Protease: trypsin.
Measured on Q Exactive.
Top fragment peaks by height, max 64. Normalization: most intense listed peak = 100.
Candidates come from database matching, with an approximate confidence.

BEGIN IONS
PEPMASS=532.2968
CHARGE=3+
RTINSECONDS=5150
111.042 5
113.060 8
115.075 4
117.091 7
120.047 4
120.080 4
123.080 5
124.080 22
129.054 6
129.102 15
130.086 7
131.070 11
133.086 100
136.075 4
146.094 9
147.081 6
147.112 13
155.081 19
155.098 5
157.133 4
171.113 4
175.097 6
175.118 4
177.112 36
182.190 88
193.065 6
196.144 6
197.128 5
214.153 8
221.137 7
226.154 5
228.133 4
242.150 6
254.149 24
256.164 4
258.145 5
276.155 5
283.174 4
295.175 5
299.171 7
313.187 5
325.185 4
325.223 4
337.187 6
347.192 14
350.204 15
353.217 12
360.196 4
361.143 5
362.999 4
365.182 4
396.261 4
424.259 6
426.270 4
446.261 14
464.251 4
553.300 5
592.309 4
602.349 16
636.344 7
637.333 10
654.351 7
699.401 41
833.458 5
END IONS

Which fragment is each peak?
y1-H2O 129.102 | y1-NH3 130.086 | y1 147.112 | a2 214.153 | internal GGL 228.133 | b2 242.150 | internal PGV 254.149 | internal GVV 256.164 | y2-H2O 258.145 | y2 276.155 | b3-H2O 295.175 | internal ALN 299.171 | b3 313.187 | y3 347.192 | y7^2 350.204 | internal PGVV 353.217 | b4 426.270 | y4 446.261 | internal PGVVAE 553.300 | y6 602.349 | b7-H2O 636.344 | b7-NH3 637.333 | b7 654.351 | y7 699.401

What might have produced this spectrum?
- QIALNGGLEPGVVAEK - firm, 99%

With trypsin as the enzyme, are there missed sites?
Missed cleavages: none.

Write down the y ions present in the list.
y1, y2, y3, y4, y6 and y7.

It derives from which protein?
Chaperonin GroEL 2 (groEL2, A0QQU5), residues 450 to 465.